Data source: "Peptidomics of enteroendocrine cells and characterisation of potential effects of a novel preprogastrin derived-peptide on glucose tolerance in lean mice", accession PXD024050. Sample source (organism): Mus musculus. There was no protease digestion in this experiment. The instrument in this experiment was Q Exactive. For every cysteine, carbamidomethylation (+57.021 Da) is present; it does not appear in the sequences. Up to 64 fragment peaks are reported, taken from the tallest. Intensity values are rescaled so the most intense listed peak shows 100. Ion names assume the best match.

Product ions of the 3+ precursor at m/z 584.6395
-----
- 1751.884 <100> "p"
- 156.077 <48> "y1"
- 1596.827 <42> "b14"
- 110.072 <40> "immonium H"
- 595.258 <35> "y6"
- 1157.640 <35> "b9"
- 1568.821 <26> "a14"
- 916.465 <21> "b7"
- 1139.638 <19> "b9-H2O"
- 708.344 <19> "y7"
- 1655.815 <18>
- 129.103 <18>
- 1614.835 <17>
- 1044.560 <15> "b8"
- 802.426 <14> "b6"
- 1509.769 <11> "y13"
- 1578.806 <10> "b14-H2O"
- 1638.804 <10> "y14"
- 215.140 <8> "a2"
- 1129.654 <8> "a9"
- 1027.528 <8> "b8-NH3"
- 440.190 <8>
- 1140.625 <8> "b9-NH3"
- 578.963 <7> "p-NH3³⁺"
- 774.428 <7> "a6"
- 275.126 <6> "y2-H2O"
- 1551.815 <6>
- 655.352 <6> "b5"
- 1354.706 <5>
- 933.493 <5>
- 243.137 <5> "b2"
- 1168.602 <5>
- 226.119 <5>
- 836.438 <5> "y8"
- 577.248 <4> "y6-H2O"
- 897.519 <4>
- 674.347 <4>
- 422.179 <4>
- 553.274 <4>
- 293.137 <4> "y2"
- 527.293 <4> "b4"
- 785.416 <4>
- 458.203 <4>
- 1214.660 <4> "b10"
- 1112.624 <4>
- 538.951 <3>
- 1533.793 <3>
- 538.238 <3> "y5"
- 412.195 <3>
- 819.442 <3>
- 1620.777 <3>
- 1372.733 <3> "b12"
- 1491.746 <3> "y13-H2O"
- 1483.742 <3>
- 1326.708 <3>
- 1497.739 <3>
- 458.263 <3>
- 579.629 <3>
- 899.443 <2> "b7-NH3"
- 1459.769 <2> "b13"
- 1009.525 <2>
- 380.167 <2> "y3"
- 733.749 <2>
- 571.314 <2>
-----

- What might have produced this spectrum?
  LEQRQFNKLGSASHH
Confidence in the match: high, 90%

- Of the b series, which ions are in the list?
  b2, b4, b5, b6, b7, b8, b9, b10, b12, b13 and b14.

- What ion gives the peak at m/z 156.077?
  At m/z 156.077 the ion is y1, which denotes the last residue (H), charge 1+.

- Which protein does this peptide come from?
  Gastrin (Gast, P48757), residues 42 to 56.